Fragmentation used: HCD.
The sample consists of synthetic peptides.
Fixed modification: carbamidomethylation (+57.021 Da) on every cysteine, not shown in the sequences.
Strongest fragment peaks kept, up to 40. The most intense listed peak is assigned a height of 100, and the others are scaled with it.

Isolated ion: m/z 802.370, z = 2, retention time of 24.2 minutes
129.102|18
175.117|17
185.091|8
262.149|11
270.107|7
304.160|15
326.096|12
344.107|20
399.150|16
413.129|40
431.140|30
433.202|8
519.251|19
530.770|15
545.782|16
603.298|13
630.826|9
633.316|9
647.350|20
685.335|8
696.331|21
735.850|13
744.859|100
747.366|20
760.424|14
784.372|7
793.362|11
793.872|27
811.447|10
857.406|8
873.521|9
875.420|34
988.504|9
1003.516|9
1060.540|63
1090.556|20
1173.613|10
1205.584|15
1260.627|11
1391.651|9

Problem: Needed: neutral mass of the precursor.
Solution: 1602.725 Da, calculated as (m/z − 1.00728) × 2.

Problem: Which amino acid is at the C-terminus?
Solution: Arginine, i.e. R.

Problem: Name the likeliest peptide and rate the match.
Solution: DPGEDGCLLKQESR
Probability: 0.99

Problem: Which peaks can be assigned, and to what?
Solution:
| m/z | ion |
|---|---|
| 175.117 | y_1 |
| 185.091 | a_2 |
| 262.149 | y_2 |
| 270.107 | b_3 |
| 399.150 | b_4 |
| 519.251 | y_4 |
| 545.782 | y_9^2 |
| 603.298 | y_10^2 |
| 647.350 | y_5 |
| 696.331 | y_12^2 |
| 735.850 | y_13-H2O^2 |
| 744.859 | y_13^2 |
| 760.424 | y_6 |
| 793.362 | prec-H2O^2 |
| 793.872 | prec-NH3^2 |
| 873.521 | y_7 |
| 1090.556 | y_9 |
| 1205.584 | y_10 |
| 1391.651 | y_12 |

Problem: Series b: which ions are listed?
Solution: b3 and b4.

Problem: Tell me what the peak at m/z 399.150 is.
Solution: The ion at m/z 399.150 is b_4, corresponding to the first 4 residues (DPGE), charge 1+.

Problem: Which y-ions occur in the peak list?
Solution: y1, y2, y4, y5, y6, y7, y9, y10, y12 and y13.

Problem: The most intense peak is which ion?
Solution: m/z 744.859 is due to y_13^2, that is, the last 13 residues (PGEDGCLLKQESR), charge 2+.